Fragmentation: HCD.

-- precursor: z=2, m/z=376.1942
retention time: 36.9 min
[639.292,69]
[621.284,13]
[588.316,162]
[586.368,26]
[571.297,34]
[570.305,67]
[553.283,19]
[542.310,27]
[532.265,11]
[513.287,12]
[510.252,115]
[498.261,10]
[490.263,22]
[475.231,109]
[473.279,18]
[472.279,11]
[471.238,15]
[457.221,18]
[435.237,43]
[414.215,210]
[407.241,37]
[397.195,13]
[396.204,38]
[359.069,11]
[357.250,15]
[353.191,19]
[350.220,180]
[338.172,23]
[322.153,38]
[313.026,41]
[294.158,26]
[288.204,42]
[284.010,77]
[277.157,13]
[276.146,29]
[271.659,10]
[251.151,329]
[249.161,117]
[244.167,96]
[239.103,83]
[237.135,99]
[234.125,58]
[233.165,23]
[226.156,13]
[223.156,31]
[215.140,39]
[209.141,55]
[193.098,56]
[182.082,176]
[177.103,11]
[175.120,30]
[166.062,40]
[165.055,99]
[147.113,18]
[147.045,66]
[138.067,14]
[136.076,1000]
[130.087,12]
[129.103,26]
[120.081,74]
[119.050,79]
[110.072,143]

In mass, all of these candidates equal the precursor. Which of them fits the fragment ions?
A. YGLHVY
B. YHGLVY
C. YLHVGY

YLHVGY, candidate C. Matches (b and y ions) = 4 for A, 4 for B and 9 for C.

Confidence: 95%
Labelled peaks: 110.072 immonium H, 136.076 immonium Y, 182.082 y1, 209.141 int(HV-CO), 223.156 int(LH-CO), 237.135 int(HV), 239.103 y2, 249.161 a2, 251.151 int(LH), 277.157 b2, 294.158 int(HVG), 338.172 y3, 350.220 int(LHV), 396.204 b3-H2O, 407.241 int(LHVG), 414.215 b3, 457.221 y4-H2O, 475.231 y4, 513.287 b4, 542.310 a5, 570.305 b5, 588.316 y5